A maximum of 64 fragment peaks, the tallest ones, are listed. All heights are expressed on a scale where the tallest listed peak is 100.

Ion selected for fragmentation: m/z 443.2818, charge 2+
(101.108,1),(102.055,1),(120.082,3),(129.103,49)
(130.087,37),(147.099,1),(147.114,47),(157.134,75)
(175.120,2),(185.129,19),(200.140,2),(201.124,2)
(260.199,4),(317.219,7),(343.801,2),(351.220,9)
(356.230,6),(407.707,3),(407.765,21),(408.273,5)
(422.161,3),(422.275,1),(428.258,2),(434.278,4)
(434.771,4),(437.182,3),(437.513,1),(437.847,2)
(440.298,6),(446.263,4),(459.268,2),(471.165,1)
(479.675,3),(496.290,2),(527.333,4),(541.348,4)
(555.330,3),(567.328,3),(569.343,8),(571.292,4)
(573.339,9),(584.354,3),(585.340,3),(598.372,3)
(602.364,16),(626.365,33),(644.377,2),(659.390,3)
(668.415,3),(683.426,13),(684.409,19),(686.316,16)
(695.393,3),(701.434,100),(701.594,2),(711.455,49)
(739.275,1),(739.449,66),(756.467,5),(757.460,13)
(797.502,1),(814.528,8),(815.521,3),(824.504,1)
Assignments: 147.114 y1 | 260.199 y2 | 317.219 y3 | 446.263 y4 | 602.364 y5 | 701.434 y6 | 351.220 y6^2 | 407.765 y7^2 | 185.129 b2 | 440.298 b4 | 569.343 b5 | 626.365 b6 | 739.449 b7 | 129.103 y1-H2O | 130.087 y1-NH3 | 584.354 y5-H2O | 585.340 y5-NH3 | 683.426 y6-H2O | 684.409 y6-NH3 | 157.134 a2 | 541.348 a5 | 598.372 a6 | 711.455 a7 | 434.278 precursor-H2O^2 | 434.771 precursor-NH3^2 | 101.108 imm K | 102.055 imm E
Proposed peptide: AIVREGLK, 0.99
Modifications: none
Formula: C39H72N12O11
Explained intensity: 82%
Cleavages seen: 7 of 7

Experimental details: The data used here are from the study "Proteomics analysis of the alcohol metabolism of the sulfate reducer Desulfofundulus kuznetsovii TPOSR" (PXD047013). The specimen is from Desulfofundulus sp. TPOSR. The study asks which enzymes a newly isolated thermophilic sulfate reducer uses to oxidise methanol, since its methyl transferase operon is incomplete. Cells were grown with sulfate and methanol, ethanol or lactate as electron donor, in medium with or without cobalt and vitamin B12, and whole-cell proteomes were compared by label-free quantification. Sample details: strain: TPOSR (DSM 110707); genome: GCF_011393055.1; material: cells; treatment: methanol (20 mM) as electron donor; time: mid-exponential phase. Proteins were subjected to digestion with trypsin. The spectra come from Orbitrap Exploris 480, and fragmentation was by HCD.